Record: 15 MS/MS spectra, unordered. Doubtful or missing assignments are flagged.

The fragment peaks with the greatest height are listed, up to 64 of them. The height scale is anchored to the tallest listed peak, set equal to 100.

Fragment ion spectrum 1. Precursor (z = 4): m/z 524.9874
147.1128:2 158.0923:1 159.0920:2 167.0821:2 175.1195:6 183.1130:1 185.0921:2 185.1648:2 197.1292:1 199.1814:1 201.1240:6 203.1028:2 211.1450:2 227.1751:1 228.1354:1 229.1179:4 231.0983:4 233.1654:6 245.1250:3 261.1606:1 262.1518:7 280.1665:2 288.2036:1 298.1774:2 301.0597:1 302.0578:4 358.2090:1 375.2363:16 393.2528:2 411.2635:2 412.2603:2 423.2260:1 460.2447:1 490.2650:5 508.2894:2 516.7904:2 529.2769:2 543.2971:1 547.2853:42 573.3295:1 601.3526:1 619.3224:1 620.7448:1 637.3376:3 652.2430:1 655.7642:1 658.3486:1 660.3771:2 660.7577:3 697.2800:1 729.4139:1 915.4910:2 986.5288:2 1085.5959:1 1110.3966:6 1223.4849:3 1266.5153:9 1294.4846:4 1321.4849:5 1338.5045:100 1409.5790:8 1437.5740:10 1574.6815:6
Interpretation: VEVETPEENTGDVIGDLSR with a calcium ion in place of two protons (+37.947 Da) (unlocalised)
Probability correct: 0.90
Neutral mass: 2095.920 Da
Annotated peaks:
158.0923 → y1-NH3
175.1195 → y1
201.1240 → a2
203.1028 → int. ET-CO
229.1179 → b2
231.0983 → int. ET
245.1250 → y2-NH3
262.1518 → y2
358.2090 → y3-NH3
375.2363 → y3
490.2650 → y4
529.2769 → y5-H2O
547.2853 → y5
1223.4849 → b11
1321.4849 → b12-NH3
1338.5045 → b12
1409.5790 → a13
1437.5740 → b13

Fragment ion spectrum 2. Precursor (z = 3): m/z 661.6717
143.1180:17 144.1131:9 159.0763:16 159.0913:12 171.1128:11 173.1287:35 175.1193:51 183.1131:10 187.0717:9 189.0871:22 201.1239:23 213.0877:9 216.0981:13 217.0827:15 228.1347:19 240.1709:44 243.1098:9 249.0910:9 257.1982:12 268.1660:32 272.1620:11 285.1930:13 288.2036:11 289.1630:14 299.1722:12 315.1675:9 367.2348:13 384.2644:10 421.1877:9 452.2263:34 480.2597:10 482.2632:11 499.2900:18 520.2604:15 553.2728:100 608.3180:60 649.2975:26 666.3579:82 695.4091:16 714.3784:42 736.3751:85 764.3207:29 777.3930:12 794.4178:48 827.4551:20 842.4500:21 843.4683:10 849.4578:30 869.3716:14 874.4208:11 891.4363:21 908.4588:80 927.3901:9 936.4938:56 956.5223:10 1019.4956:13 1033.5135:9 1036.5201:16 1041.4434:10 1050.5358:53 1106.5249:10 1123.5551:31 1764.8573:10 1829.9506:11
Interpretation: K[+43.0058]LVDITM[+15.9949]SQNQLTYNR
Probability correct: 0.40
Next best: [+43.0058]-KLVDITM[+15.9949]SQNQLTYNR (0.25); [+43.0058]-KLVDITM[+15.9949]SQNQITYNR (0.25)
Neutral mass: 1981.993 Da
Annotated peaks for the leading candidate:
144.1131 → a1
175.1193 → y1
216.0981 → int. SQ
243.1098 → int. QN
249.0910 → int. TM[+15.9949]
257.1982 → a2
268.1660 → b2-NH3
285.1930 → b2
289.1630 → y2
367.2348 → b3-NH3
384.2644 → b3
452.2263 → y3
482.2632 → b4-NH3
499.2900 → b4
553.2728 → y4
666.3579 → y5
695.4091 → b6-H2O
777.3930 → y6-NH3
794.4178 → y6
842.4500 → b7-H2O
891.4363 → y7-NH3
908.4588 → y7
1019.4956 → y8-NH3
1036.5201 → y8
1106.5249 → y9-NH3
1123.5551 → y9

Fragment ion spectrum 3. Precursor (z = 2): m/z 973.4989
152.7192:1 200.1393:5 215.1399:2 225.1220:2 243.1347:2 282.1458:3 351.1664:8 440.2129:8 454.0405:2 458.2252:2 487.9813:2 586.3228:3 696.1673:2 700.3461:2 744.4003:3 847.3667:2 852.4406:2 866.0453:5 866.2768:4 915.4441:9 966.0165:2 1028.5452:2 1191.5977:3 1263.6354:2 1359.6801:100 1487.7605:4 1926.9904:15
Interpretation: EIGSAKPAYISQGWGPQR with an M+1 precursor
Probability correct: 0.90
Neutral mass: 1944.983 Da (M+1 peak); Residues the ladder does not order: E1-I2, G3-A5, P7-A8, S11-Q12, G13-R18
Annotated peaks:
200.1393 → int. AK
215.1399 → a2
225.1220 → b2-H2O
243.1347 → b2
282.1458 → b3-H2O
440.2129 → b5-H2O
458.2252 → b5
586.3228 → b6
700.3461 → y6
744.4003 → y13^2
915.4441 → y8
1028.5452 → y9
1191.5977 → y10
1359.6801 → y12
1487.7605 → y13

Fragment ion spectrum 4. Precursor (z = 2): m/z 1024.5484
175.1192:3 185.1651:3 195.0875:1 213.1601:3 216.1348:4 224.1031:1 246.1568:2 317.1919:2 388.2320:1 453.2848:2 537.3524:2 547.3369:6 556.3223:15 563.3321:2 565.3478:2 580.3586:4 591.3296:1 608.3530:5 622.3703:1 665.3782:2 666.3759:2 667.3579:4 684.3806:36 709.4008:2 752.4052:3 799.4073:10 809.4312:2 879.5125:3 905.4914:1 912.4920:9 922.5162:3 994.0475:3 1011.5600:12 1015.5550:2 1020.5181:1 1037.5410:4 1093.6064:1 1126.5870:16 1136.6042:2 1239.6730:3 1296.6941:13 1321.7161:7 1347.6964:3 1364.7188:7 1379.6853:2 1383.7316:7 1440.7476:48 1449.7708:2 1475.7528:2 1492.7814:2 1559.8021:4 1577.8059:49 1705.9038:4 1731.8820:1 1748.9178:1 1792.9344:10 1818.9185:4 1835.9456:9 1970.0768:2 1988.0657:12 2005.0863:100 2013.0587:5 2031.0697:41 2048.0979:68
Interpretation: VISK[+43.0058]HGSGIDVIDQPAAAAR
Probability correct: 0.85
Precursor mass error: +0.6 ppm; Protein's organism: Enterobacter cloacae; Neutral mass: 2047.082 Da; Residues the ladder does not order: V1-I2, P15-A16
Annotated peaks:
175.1192 → y1
185.1651 → a2
195.0875 → int. HG
213.1601 → b2
246.1568 → y2
317.1919 → y3
388.2320 → y4
453.2848 → b4-H2O
556.3223 → y6
580.3586 → a5
591.3296 → b5-NH3
608.3530 → b5
665.3782 → b6
667.3579 → y7-NH3
684.3806 → y7
752.4052 → b7
799.4073 → y8
809.4312 → b8
905.4914 → b9-NH3
912.4920 → y9
922.5162 → b9
1011.5600 → y10
1020.5181 → b10-NH3
1037.5410 → b10
1126.5870 → y11
1136.6042 → b11
1239.6730 → y12
1296.6941 → y13
1347.6964 → b13-NH3
1364.7188 → b13
1383.7316 → y14
1440.7476 → y15
1475.7528 → b14-NH3
1492.7814 → b14
1559.8021 → y16-H2O
1577.8059 → y16
1748.9178 → y17
1818.9185 → y18-NH3
1835.9456 → y18
2048.0979 → p

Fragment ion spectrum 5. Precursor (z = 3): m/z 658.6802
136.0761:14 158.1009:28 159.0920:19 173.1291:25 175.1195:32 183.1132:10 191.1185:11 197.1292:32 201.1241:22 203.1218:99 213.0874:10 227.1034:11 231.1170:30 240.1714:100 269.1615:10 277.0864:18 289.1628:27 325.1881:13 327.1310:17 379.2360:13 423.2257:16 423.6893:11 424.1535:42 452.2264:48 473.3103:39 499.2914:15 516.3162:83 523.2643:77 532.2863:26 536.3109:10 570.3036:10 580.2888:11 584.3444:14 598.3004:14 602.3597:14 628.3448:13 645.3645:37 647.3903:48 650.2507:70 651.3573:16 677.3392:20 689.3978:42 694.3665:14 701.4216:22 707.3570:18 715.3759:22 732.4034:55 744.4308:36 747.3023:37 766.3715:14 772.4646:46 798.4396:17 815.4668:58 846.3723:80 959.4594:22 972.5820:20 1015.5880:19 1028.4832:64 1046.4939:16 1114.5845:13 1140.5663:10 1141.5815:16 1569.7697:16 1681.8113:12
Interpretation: M[+15.9949]EFPEPVISIAVEPK[+43.0058]TK
Probability correct: 0.85
Next best: M[+15.9949]EFPEPVISIAVEPKTK[+43.0058] (0.05)
Too few site-determining ions to place the modification firmly.
Precursor mass error: +0.4 ppm; Neutral mass: 1973.019 Da; Residues the ladder does not order: M1-E2, P4-E5, P14-K17
Annotated peaks for the leading candidate:
213.0874 → b2-CH4SO
277.0864 → b2
423.2257 → int. PEPV
424.1535 → b3
499.2914 → y4-NH3
516.3162 → y4
536.3109 → int. PEPVI
645.3645 → y5
650.2507 → b5
744.4308 → y6
747.3023 → b6
798.4396 → y7-NH3
815.4668 → y7
846.3723 → b7
959.4594 → b8
1015.5880 → y9
1028.4832 → b9-H2O
1046.4939 → b9
1141.5815 → b10-H2O

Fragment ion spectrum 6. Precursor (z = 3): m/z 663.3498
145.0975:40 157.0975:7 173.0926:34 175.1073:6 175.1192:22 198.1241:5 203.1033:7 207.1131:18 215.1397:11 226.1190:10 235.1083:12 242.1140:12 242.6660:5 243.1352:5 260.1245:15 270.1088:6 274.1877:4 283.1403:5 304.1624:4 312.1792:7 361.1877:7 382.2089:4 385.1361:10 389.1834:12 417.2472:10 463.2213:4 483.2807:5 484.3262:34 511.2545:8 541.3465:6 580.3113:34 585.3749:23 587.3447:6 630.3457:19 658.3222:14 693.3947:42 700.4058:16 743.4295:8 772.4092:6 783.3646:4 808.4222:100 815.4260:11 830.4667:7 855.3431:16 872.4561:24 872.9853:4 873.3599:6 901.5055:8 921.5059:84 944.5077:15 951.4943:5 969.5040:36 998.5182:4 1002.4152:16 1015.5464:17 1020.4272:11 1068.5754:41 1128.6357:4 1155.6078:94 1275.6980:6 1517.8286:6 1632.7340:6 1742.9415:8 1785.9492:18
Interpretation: TTPQGVEFLANSLFK[+43.0058]HR
Probability correct: 0.40
Neutral mass: 1987.028 Da
Annotated peaks:
175.1073 → a2
175.1192 → y1
203.1033 → b2
312.1792 → y2
483.2807 → y3
630.3457 → y4
743.4295 → y5
772.4092 → y13-NH3^2
830.4667 → y6
944.5077 → y7
998.5182 → y8-NH3
1015.5464 → y8
1128.6357 → y9
1275.6980 → y10
1785.9492 → y15

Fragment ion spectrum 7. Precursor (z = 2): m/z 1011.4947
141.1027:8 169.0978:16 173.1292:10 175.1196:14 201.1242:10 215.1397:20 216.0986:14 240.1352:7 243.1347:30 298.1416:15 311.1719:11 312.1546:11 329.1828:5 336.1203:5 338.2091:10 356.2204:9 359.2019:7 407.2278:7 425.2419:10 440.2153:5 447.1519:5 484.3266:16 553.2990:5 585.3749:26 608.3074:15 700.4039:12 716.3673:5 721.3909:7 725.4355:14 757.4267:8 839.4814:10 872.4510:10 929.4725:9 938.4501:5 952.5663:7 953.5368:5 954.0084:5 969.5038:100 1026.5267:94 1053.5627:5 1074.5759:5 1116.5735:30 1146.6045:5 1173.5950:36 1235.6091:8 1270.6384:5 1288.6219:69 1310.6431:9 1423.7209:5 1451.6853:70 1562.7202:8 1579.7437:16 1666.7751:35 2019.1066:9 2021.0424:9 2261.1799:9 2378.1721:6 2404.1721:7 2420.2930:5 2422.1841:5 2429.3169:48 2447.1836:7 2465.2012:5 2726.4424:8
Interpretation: ELLSQYDFPGD[+57.0215]DTPIVR
Probability correct: 0.55
Next best: ELLSQYDFPGDD[+57.0215]TPIVR (0.15)
Too few site-determining ions to place the modification firmly.
Neutral mass: 2020.975 Da
Annotated peaks for the leading candidate:
173.1292 → int. LS-CO
175.1196 → y1
201.1242 → int. LS
215.1397 → a2
216.0986 → int. SQ
243.1347 → b2
311.1719 → int. LSQ-H2O
329.1828 → int. LSQ
338.2091 → b3-H2O
356.2204 → b3
425.2419 → b4-H2O
484.3266 → y4
553.2990 → b5-H2O
585.3749 → y5
700.4039 → y6
716.3673 → b6-H2O
872.4510 → y7
929.4725 → y8
1026.5267 → y9
1173.5950 → y10
1288.6219 → y11
1451.6853 → y12
1562.7202 → y13-NH3
1579.7437 → y13
1666.7751 → y14

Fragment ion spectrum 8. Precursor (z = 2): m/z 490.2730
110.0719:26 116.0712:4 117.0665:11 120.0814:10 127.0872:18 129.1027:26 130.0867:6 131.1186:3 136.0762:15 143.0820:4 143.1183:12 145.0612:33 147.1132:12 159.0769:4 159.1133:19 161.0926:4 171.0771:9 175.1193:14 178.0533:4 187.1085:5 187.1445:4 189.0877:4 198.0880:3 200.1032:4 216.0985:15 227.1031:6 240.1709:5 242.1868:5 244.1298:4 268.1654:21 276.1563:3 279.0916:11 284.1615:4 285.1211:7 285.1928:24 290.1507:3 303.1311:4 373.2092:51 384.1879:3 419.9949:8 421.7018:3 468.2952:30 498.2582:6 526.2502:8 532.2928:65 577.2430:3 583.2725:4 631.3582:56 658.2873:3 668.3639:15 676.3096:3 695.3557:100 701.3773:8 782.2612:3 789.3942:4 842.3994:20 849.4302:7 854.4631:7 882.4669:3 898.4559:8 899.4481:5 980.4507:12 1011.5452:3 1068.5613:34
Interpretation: LK[+43.0058]YPLM[+15.9949]R
Probability correct: 0.90
Precursor mass error: -0.6 ppm; Neutral mass: 978.531 Da; Residues the ladder does not order: L1-K2, P4-M6
Annotated peaks:
136.0762 → imm Y
175.1193 → y1
268.1654 → b2-NH3
285.1928 → b2
468.2952 → y4-CH4SO
532.2928 → y4
631.3582 → y5-CH4SO
695.3557 → y5
849.4302 → y6-NH3

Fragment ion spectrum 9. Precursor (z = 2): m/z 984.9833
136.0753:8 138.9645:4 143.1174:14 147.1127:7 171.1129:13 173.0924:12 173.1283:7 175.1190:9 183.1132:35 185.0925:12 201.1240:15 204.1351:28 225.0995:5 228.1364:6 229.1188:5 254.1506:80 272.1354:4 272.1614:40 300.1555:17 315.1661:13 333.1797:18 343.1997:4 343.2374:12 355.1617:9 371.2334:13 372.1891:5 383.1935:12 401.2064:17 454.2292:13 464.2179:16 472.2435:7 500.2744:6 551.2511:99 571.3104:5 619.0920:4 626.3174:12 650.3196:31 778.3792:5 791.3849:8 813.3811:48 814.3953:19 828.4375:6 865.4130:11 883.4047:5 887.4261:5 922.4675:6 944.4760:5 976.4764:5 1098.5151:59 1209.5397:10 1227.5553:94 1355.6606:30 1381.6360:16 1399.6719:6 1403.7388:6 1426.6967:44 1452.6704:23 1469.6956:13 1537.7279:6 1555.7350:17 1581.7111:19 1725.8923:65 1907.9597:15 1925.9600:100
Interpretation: no confident match
Neutral mass: 1967.952 Da

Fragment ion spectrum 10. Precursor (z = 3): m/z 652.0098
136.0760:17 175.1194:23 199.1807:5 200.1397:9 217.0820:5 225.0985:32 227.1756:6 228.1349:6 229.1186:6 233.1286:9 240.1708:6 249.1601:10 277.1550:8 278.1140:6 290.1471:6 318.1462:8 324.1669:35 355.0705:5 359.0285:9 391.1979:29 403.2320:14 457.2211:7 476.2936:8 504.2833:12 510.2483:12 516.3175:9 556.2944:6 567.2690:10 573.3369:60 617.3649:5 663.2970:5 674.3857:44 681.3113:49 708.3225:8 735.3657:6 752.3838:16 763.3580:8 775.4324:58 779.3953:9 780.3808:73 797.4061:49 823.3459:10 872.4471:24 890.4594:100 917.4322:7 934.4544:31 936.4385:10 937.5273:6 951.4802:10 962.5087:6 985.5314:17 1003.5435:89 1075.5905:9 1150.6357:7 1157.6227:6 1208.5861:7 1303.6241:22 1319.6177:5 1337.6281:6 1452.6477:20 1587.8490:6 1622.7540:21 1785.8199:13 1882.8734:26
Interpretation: unassigned
Neutral mass: 1953.008 Da

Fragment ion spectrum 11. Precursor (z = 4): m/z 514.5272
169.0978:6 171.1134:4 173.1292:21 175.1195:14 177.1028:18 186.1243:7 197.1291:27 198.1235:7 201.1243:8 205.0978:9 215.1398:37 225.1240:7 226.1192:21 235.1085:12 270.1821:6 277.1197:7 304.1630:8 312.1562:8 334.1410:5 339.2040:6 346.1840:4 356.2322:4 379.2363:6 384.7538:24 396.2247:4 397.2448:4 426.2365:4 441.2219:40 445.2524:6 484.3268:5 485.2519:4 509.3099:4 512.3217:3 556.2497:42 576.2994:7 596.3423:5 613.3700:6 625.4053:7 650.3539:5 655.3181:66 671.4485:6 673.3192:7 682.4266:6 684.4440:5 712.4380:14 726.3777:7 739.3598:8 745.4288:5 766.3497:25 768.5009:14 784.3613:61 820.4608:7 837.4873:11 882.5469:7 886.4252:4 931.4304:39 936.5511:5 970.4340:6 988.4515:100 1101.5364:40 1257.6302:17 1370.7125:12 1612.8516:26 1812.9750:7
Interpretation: ELSLGK[+57.0215]LGVLGFEVDHER
Probability correct: 0.70
Neutral mass: 2054.080 Da
Annotated peaks:
171.1134 → int. LG
173.1292 → int. LS-CO
175.1195 → y1
177.1028 → int. GF-CO
201.1243 → int. LS
205.0978 → int. GF
215.1398 → a2
225.1240 → b2-H2O
270.1821 → int. LGV
277.1197 → int. FE
304.1630 → y2
312.1562 → b3-H2O
334.1410 → int. GFE
356.2322 → int. LGK[+57.0215]
441.2219 → y3
556.2497 → y4
655.3181 → y5
766.3497 → y6-H2O
784.3613 → y6
837.4873 → b8-H2O
931.4304 → y7
936.5511 → b9-H2O
970.4340 → y8-H2O
988.4515 → y8
1101.5364 → y9
1257.6302 → y11
1370.7125 → y12
1612.8516 → y14
1812.9750 → y16

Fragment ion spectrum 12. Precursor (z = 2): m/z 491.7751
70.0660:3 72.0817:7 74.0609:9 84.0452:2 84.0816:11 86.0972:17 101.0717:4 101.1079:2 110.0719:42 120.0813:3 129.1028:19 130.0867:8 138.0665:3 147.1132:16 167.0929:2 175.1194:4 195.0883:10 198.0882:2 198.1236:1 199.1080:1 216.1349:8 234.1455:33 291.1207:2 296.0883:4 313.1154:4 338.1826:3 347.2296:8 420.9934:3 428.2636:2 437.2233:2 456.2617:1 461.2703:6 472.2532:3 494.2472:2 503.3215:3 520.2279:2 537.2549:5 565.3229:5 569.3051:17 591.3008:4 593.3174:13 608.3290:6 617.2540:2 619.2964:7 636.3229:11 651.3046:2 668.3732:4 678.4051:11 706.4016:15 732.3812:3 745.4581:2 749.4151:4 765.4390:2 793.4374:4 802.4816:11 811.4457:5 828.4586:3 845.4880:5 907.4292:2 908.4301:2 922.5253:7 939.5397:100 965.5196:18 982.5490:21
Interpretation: HGNK[+43.0058]GVISK
Probability correct: 0.90
Precursor mass error: +0.1 ppm; Neutral mass: 981.536 Da; Residues the ladder does not order: N3-K4
Annotated peaks:
72.0817 → imm V
84.0816 → imm K-NH3
86.0972 → imm L/I
101.1079 → imm K
110.0719 → imm H
129.1028 → y1-H2O
130.0867 → y1-NH3
147.1132 → y1
167.0929 → a2
195.0883 → b2
216.1349 → y2-H2O
234.1455 → y2
291.1207 → b3-H2O
347.2296 → y3
503.3215 → y5
520.2279 → b5-NH3
537.2549 → b5
608.3290 → a6
619.2964 → b6-NH3
636.3229 → b6
732.3812 → b7-NH3
749.4151 → b7
828.4586 → y8-NH3
845.4880 → y8
982.5490 → p

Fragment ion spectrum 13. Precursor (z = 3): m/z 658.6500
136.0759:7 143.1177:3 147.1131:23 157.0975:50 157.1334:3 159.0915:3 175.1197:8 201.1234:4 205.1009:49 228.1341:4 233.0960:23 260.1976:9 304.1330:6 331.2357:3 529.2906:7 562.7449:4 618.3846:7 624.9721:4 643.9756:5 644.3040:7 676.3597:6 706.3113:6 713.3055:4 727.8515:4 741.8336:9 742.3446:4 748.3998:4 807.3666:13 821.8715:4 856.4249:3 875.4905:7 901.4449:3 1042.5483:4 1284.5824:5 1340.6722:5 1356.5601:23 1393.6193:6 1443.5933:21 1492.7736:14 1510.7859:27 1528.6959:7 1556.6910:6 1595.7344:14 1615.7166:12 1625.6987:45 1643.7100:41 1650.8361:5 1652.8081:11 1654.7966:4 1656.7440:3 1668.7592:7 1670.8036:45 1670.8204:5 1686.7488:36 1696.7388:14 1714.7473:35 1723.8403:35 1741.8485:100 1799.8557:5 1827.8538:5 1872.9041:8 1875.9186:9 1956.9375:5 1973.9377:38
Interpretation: TMAC[+57.0215]GIAGLSVAADSLSAIK + a calcium ion in place of two protons (+37.947 Da) (site open)
Probability correct: 0.90
Neutral mass: 1972.928 Da
Annotated peaks:
147.1131 → y1
201.1234 → y4-NH3^2
205.1009 → a2
233.0960 → b2
260.1976 → y2
304.1330 → b3
331.2357 → y3
618.3846 → y6
624.9721 → y19^3
1340.6722 → y14
1356.5601 → b14
1443.5933 → b15
1492.7736 → y16-H2O
1510.7859 → y16
1556.6910 → b16
1615.7166 → a17
1625.6987 → b17-H2O
1643.7100 → b17
1652.8081 → y17-H2O
1670.8036 → y17
1686.7488 → a18
1696.7388 → b18-H2O
1714.7473 → b18
1723.8403 → y18-H2O
1741.8485 → y18
1827.8538 → b19
1872.9041 → y19
1973.9377 → p

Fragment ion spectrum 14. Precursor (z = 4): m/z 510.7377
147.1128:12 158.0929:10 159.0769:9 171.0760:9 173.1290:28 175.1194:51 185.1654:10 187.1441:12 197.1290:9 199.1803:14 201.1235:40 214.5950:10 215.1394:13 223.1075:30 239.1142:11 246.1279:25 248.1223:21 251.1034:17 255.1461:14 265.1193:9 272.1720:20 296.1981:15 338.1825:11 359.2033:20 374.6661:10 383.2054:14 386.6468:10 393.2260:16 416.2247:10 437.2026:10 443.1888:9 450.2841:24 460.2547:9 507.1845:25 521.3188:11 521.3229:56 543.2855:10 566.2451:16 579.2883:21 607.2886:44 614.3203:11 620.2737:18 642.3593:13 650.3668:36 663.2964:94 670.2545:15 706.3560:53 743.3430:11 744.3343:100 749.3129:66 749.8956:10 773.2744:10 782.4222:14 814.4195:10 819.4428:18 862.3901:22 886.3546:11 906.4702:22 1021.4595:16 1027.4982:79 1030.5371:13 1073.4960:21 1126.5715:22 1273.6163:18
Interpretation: KTHNQGVFDVYSPEMMR with an M+1 precursor
Probability correct: 0.60
Next best: KTHN[+0.9840]QGVFDVYSPEMMR (0.20); KTHNQ[+0.9840]GVFDVYSPEMMR (0.05)
The 1 Da shift has two readings: isotope or deamidation.
Neutral mass: 2038.922 Da (M+1 peak)
Annotated peaks for the leading candidate:
158.0929 → y1-NH3
175.1194 → y1
383.2054 → b7^2
437.2026 → y3
566.2451 → y4
663.2964 → y5
1027.4982 → b9
1126.5715 → b10

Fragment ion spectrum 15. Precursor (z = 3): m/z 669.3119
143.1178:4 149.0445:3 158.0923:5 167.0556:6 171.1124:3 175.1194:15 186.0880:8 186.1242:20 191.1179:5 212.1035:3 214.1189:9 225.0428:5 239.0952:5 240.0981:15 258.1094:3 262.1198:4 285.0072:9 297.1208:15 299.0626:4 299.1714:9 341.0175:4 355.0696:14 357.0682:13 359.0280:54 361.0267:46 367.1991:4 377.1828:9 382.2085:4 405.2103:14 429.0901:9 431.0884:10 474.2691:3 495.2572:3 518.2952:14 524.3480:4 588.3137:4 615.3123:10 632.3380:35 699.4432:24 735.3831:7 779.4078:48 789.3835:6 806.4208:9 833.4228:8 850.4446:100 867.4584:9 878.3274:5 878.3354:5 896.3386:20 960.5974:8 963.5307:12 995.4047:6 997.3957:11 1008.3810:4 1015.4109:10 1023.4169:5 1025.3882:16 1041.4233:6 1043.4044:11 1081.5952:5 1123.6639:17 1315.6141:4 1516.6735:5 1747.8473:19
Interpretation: EQGLNSENFIAFNLTER with an aluminium ion in place of three protons (+23.958 Da) (unlocalised)
Probability correct: 0.90
Neutral mass: 2004.914 Da
Annotated peaks:
158.0923 → y1-NH3
175.1194 → y1
299.1714 → int. QGL
405.2103 → y3
518.2952 → y4
615.3123 → y5-NH3
632.3380 → y5
779.4078 → y6
833.4228 → y7-NH3
850.4446 → y7
878.3274 → b8-H2O
896.3386 → b8
963.5307 → y8
1015.4109 → a9
1025.3882 → b9-H2O
1043.4044 → b9

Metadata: The biological source of the sample is Enterobacter cloacae. The peptides come from proteins digested with trypsin. The experiment used Q Exactive Plus as its mass spectrometer. Fragments with a clear isotope pattern were recalculated as singly charged ions.